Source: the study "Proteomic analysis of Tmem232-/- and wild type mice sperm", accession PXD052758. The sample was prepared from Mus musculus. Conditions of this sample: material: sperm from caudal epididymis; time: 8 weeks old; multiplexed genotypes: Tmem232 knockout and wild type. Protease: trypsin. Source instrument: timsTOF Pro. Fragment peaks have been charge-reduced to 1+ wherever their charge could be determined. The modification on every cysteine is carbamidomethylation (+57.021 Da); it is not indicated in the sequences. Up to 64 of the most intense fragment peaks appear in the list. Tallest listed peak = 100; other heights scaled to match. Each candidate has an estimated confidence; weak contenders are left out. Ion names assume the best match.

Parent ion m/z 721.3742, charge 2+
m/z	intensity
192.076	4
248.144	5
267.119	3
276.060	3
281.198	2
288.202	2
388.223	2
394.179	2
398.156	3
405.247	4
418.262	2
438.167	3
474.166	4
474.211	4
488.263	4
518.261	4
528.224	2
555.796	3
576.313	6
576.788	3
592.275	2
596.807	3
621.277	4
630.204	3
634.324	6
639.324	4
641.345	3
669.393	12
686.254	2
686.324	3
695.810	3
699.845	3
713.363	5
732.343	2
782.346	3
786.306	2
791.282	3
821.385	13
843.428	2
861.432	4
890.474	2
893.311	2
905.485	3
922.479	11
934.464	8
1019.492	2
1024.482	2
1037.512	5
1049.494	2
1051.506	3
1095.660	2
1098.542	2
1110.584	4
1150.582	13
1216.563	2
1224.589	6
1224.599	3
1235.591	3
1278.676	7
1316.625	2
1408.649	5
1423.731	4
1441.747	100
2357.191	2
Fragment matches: y(4) at 418.262, y(8) at 922.479, y(10) +LD at 1150.582, y(11) +K at 1278.676, b(3) +YKL at 405.247, b(8) at 1024.482, b(10) +LS at 1224.599, y(9)-18 at 1019.492, b(3)-17 at 388.223, p at 1441.747
First choice: YKLDCRTSLSAK [very strong, 99%]
Formula: C61H104N18O20S | Precursor error: -3.9 ppm | Explained intensity: 43% | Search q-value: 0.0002 | Organism: Mus musculus